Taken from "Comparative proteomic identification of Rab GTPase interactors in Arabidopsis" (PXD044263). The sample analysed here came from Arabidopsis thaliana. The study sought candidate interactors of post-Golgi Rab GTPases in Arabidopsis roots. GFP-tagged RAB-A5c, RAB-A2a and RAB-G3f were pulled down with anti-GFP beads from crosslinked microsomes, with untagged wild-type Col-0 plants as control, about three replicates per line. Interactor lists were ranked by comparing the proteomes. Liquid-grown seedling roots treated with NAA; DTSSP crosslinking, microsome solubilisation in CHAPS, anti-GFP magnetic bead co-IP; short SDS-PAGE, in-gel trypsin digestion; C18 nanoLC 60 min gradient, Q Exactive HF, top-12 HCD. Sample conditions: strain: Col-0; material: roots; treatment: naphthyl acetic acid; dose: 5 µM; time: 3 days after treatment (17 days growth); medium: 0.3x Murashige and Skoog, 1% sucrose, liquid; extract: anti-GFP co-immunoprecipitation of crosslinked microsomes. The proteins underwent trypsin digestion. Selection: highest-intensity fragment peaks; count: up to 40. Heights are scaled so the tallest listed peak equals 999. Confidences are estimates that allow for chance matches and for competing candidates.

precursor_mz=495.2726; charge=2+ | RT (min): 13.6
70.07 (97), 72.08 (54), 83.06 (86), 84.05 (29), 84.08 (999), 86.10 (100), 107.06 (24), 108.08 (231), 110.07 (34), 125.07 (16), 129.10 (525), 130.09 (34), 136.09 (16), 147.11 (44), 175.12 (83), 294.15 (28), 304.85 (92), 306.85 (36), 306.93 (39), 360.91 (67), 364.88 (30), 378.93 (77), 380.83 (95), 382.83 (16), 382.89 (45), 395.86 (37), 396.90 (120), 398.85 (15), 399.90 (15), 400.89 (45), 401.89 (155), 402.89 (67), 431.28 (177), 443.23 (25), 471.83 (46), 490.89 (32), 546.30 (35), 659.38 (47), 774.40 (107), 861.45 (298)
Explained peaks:
mz,ion
175.12,y1
431.28,y3
546.30,y4
659.38,y5
774.40,y6
861.45,y7
84.05,Q-17 immonium
84.08,K-17 immonium
86.10,L/I immonium
Top hit: KSDIDKQR
Reliability: 0.99
Close rivals: none
Modified residues: none
Theoretical neutral mass: 988.5302 Da
Mass error: +0.5 ppm
Share of listed intensity explained: 46%
Bonds covered: 6 of 7